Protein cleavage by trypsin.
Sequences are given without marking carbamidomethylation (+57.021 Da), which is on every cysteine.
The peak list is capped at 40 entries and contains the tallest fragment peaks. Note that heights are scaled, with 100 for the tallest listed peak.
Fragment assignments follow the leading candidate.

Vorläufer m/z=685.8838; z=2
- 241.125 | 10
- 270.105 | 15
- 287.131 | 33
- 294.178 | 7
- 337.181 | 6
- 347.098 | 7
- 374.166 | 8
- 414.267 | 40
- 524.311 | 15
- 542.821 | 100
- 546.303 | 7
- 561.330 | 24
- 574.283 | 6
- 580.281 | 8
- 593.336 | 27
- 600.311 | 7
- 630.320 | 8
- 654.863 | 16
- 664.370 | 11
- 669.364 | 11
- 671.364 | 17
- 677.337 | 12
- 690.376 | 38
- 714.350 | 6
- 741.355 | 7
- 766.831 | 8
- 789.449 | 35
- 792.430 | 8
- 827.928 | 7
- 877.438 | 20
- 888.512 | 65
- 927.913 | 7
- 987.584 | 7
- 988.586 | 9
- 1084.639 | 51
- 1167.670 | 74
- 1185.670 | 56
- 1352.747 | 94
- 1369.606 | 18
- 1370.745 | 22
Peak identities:
270.105	b3-NH3
287.131	b3
337.181	y6-NH3++
374.166	int. EFP
414.267	y4
542.821	y10++
561.330	y5
593.336	y11++
664.370	b7-NH3
690.376	y6
789.449	y7
792.430	b8-H2O
888.512	y8
987.584	y9
988.586	y9 iso1
1084.639	y10
1167.670	y11-H2O
1185.670	y11
Likeliest peptide: GQTPVVVEFPIGK
Est. probability: 99%
Calculated mass: 1369.7606 Da | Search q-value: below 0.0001 | Observed mass: 1369.753 Da | Order taken from the database: G1-Q2, P10-K13